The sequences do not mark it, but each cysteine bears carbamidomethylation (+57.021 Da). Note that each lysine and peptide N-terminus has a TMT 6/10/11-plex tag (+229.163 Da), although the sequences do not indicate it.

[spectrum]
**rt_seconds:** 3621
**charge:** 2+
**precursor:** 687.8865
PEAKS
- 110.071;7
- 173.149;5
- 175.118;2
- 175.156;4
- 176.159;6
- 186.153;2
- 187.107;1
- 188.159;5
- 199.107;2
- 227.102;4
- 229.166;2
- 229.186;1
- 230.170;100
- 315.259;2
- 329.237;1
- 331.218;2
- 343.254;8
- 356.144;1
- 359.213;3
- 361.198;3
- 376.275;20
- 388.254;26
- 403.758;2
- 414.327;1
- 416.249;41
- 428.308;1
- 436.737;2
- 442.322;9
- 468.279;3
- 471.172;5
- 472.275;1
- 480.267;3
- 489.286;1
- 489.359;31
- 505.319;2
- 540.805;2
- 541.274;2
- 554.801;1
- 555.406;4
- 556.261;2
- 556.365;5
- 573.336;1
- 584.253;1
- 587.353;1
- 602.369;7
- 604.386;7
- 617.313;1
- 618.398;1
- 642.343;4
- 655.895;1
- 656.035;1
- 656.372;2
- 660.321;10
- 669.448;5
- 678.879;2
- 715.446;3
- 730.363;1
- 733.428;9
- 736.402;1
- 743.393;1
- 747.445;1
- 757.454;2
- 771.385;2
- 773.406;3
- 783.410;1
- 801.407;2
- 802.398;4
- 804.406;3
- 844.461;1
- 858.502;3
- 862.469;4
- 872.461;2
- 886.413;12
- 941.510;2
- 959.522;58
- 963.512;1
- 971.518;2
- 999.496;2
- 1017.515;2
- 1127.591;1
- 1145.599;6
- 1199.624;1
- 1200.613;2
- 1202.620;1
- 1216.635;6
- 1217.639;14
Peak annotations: 376.28 is y1 | 489.36 is y2 | 604.39 is y3 | 733.43 is y4 | 862.47 is y5 | 959.52 is y6 | 480.27 is y6++ | 416.25 is b1 | 642.34 is b3 | 771.39 is b4 | 886.41 is b5 | 999.50 is b6 | 587.35 is y3-NH3 | 844.46 is y5-H2O | 941.51 is y6-H2O | 388.25 is a1 | 743.39 is a4 | 678.88 is precursor-H2O++ | 199.11 is internal PE-CO | 227.10 is internal PE | 356.14 is internal PEE | 471.17 is internal PEED | 584.25 is internal PEEDL | 230.17 is intact tag
Candidate peptides:
- WPEEDLK (confident, 99%)
Mods: only the fixed ones | Formula: C58[13C]8H101N11[15N]2O18 | Calculated mass: 1373.7597 Da | Share of listed intensity explained: 65% | From protein: Mevalonate kinase (Mvk, Q9R008) | Protein positions: 177-183 | Order not fixed by the main ion series: none
Probable second peptide in the scan: VVQLHEYSEELEK [z=3] - 428.31 is b2 | 505.32 is y2 | 556.37 is b3 | 618.40 is y3 | 669.45 is b4 | 747.45 is y4 | 963.51 is y6

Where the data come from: The study's record names Homo sapiens and Mus musculus. Sample details: method: TMT isobaric labelling, high pH reversed-phase fractionation, nanoLC-MS/MS DDA; fraction: fraction 10. Proteins were proteolysed with trypsin. MS/MS fragmentation: HCD.